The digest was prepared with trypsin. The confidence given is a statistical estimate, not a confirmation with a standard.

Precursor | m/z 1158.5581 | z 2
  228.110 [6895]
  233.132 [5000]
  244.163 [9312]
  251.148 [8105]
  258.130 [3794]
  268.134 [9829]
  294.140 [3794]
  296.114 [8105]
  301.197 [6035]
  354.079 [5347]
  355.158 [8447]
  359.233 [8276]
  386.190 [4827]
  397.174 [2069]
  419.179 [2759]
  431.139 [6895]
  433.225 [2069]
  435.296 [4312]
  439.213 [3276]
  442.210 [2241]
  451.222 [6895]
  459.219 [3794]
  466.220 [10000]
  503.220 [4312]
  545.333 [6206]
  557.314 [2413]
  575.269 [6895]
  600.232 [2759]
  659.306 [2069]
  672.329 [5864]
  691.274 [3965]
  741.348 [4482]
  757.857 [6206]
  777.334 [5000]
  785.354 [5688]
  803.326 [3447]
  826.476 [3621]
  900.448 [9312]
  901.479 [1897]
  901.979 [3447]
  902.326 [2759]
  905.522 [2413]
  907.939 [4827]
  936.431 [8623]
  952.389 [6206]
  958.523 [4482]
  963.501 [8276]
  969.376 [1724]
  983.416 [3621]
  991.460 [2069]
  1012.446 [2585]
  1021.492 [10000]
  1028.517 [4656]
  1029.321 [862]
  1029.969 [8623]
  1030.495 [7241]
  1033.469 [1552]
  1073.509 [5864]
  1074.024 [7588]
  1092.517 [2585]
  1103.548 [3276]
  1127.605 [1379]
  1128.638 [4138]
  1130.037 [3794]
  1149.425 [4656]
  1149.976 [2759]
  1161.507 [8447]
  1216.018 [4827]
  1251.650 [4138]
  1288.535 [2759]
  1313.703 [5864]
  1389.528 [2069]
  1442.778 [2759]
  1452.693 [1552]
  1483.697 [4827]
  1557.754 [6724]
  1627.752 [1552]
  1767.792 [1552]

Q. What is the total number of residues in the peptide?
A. 20 amino acid residues.

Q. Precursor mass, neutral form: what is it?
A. The value is 2315.102 Da, the product of (m/z − 1.00728) and 2.

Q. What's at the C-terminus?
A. Residue: lysine (K).

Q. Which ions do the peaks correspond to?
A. y2 +PK 244.163 | y3 +G 301.197 | y5 +MI 545.333 | y8 +PEE 900.448 | y9 +K 1028.517 | y10 +V 1127.605 | y11 +W 1313.703 | y12 +E 1442.778 | y13 +D 1557.754 | y17++ 1029.969 | y18++ +S 1073.509 | y19++ +I 1130.037 | b11 1288.535 | y7-H2O 785.354 | y15-H2O++ 907.939 | y17-NH3++ 1021.492 | b5-H2O 466.220 | b7-H2O 741.348 | internal PEQ 355.158 | internal EEMI 503.220 | y18++ isotope 1074.024

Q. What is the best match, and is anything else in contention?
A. GISPEQFDEWVKPEEMIGPK
Confidence: 0.99
Alternative assignments: none

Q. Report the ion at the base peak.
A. It is b5-H2O at m/z 466.220: the first 5 residues (GISPE), charge 1+ after loss of water.

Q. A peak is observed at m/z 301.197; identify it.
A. m/z 301.197 = y3; the last 3 residues (GPK), charge 1+.

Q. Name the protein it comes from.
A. fumarate hydratase (LOC724321, A0A7M7MPS0), residues 490 to 509.

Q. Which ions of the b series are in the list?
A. b11.